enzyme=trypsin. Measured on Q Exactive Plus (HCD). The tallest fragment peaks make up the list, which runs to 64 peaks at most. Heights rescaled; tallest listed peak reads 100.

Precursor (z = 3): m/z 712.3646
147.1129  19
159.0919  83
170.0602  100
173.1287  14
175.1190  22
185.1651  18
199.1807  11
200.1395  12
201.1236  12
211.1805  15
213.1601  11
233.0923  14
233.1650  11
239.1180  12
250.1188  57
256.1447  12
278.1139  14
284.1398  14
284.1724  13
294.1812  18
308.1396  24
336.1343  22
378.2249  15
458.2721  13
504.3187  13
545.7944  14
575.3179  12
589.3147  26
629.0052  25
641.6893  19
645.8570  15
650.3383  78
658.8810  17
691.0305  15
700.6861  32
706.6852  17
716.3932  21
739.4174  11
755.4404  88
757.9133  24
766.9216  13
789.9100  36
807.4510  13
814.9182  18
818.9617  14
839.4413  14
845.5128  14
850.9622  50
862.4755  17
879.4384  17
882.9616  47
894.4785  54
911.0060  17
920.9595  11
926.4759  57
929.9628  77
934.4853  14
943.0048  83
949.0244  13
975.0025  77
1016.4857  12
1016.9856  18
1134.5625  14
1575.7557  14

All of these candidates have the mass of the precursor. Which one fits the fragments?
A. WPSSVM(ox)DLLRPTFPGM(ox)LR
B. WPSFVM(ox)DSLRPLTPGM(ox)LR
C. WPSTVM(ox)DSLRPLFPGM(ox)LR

Pick A, WPSSVM(ox)DLLRPTFPGM(ox)LR.

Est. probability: 99%
Ion assignments:
- 159.09: W immonium
- 175.12: y1
- 256.14: a2
- 284.14: b2
- 545.79: y9^2+
- 589.31: y5
- 650.34: y17^3+
- 658.88: y11^2+
- 691.03: precursor-CH4SO^3+
- 706.69: precursor-NH3^3+
- 716.39: y12^2+
- 757.91: y13-CH4SO^2+
- 789.91: y13^2+
- 807.45: y14-CH4SO^2+
- 839.44: y14^2+
- 850.96: y15-CH4SO^2+
- 882.96: y15^2+
- 894.48: y16-CH4SO^2+
- 926.48: y16^2+
- 934.49: y8
- 943.00: y17-CH4SO^2+
- 975.00: y17^2+